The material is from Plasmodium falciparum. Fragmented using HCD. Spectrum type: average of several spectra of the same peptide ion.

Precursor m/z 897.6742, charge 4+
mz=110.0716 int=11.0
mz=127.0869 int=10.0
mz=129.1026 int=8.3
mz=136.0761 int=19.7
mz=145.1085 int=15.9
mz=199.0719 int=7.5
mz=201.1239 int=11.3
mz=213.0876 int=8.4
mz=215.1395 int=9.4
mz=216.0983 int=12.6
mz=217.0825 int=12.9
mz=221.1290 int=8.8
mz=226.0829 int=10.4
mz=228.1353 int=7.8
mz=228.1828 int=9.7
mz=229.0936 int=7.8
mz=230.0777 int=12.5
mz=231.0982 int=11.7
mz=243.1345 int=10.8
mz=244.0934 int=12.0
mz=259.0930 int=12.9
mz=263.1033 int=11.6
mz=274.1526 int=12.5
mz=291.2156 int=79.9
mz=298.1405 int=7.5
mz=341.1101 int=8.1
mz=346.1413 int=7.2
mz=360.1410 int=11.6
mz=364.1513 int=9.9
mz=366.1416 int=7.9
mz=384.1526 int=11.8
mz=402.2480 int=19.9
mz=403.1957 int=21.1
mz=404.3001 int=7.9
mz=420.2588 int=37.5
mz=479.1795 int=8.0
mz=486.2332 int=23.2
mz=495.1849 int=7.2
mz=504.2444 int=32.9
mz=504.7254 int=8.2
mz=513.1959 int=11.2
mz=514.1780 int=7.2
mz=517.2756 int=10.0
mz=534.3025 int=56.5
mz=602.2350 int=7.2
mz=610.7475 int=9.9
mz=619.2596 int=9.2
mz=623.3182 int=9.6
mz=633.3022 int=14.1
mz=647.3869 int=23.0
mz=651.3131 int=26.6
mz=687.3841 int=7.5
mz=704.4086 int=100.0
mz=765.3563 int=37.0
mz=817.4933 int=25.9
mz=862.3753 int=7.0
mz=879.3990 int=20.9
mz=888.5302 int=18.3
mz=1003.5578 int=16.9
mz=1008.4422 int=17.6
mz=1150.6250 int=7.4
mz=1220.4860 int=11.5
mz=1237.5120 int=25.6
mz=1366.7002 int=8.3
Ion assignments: whole tag (145.1085), internal DT-H2O (199.0719), internal ET-H2O (213.0876), internal IE-CO (215.1395), internal NT (216.0983), internal DT (217.0825), internal NE-H2O (226.0829), internal LN (228.1353), internal NN (229.0936), internal ND (230.0777), internal ET (231.0982), internal IE (243.1345), internal NE (244.0934), internal EE (259.0930), internal FD (263.1033), b1 (274.1526), y1 (291.2156), internal DTF-H2O (346.1413), internal TEE (360.1410), internal DTF (364.1513), y2-H2O (402.2480), b2 (403.1957), y2 (420.2588), internal DTFD (479.1795), b3-H2O (486.2332), b3 (504.2444), y3-NH3 (517.2756), y3 (534.3025), a4 (623.3182), b4-H2O (633.3022), y4 (647.3869), b4 (651.3131), y5-NH3 (687.3841), y5 (704.4086), b5 (765.3563), y6 (817.4933), b6-NH3 (862.3753), b6 (879.3990), y7 (888.5302), y8 (1003.5578), b7 (1008.4422), y9 (1150.6250), b9-NH3 (1220.4860), b9 (1237.5120), y11 (1366.7002)
Putative peptide: (itraq4)-EETFNNENDIEGNTEEIVDTFDALGLNEK(itraq4), high, 99%
Modified residues: an iTRAQ 4-plex tag on the N-terminus and an iTRAQ 4-plex tag on K29
Formula: C147[13C]6H235N37[15N]2O60
Backbone bonds with an ion: 18 of 28